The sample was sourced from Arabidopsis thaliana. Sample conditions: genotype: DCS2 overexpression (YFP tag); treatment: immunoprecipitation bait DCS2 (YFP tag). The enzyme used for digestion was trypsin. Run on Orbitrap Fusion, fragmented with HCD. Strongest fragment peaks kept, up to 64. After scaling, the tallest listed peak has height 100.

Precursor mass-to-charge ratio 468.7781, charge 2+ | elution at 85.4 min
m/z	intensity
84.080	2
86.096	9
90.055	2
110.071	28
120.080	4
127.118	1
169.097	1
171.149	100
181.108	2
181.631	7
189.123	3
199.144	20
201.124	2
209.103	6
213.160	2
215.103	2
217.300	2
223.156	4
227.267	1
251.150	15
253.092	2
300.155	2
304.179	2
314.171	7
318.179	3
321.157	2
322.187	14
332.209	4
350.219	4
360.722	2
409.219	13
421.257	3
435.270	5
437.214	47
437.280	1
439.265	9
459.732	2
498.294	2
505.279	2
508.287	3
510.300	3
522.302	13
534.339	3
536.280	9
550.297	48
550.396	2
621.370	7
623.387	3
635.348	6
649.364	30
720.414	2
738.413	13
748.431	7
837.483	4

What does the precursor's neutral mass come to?
935.542 Da = 2 × (m/z − 1.00728).

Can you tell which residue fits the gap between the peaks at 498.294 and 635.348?
The step is 137.054; histidine (H) has residue mass 137.059 and matches it.

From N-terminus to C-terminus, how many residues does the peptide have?
Number of residues: 9.

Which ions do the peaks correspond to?
m/z 90.055: y1+
m/z 189.123: y2+
m/z 439.265: y4+
m/z 510.300: y5+
m/z 623.387: y6+
m/z 738.413: y7+
m/z 837.483: y8+
m/z 199.144: b2+
m/z 314.171: b3+
m/z 498.294: b5+
m/z 635.348: b6+
m/z 318.179: b6++
m/z 748.431: b7+
m/z 421.257: y4-H2O+
m/z 171.149: a2+
m/z 181.108: AH-CO internal
m/z 209.103: AH internal
m/z 213.160: LV internal
m/z 215.103: VD internal
m/z 223.156: HL-CO internal
m/z 251.150: HL internal
m/z 300.155: DLA internal
m/z 322.187: LAH internal
m/z 350.219: HLV internal
m/z 435.270: LAHL internal
m/z 437.214: DLAH internal
m/z 86.096: imm. L/I
m/z 110.071: imm. H

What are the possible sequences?
VVDLAHLVA 99%

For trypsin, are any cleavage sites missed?
Zero.